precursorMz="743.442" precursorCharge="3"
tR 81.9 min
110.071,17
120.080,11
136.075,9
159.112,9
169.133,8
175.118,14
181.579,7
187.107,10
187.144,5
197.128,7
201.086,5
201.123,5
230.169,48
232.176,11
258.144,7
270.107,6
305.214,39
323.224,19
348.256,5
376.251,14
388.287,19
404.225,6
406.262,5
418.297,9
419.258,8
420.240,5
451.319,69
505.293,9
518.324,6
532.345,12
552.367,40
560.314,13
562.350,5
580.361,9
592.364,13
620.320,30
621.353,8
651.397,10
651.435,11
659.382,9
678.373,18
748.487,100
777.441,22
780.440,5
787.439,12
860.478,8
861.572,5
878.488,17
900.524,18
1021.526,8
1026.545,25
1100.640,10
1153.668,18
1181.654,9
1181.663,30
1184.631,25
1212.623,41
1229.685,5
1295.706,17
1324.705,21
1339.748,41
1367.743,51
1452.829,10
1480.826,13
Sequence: (+304.21)-AEDK(+304.21)EWIPVTK(+304.21)
Reliability: 99%
Modifications: a TMTpro tag on the N-terminus, a TMTpro tag on K4 and a TMTpro tag on K11; Chemical formula: C84[13C]21H169N17[15N]6O28; Calculated monoisotopic mass: 2227.3034 Da; Explained intensity: 45%; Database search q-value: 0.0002; Source protein: Small ribosomal subunit protein uS5 (Rps2, P25444); Protein's organism: Mus musculus
Assigned peaks: 305.214 is tag ion, 348.256 is a1, 376.251 is b1, 451.319 is y1, 505.293 is b2, 552.367 is y2, 620.320 is b3, 651.435 is y3, 748.487 is y4, 780.440 is b8-H2O++, 861.572 is y5, 1153.668 is a5, 1181.663 is b5, 1339.748 is a6, 1367.743 is b6, 1452.829 is a7, 1480.826 is b7
Probably mixed in: (+304.21)-STQGVTLTDLQEAEK(+304.21), 3+, precursor 743.41. Ions: 580.361 is y2, 621.353 is b3, 651.397 is y3, 678.373 is b4, 777.441 is b5, 878.488 is b6

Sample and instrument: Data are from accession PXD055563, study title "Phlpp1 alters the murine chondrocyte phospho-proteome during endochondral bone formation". The sample was taken from Mus musculus. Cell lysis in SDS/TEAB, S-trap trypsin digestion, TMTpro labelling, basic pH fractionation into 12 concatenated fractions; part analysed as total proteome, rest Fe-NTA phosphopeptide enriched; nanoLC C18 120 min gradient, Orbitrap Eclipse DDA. Sample conditions: material: chondrocytes; extract: total protein (unenriched); fraction: 10. Enzyme used for proteolysis: trypsin.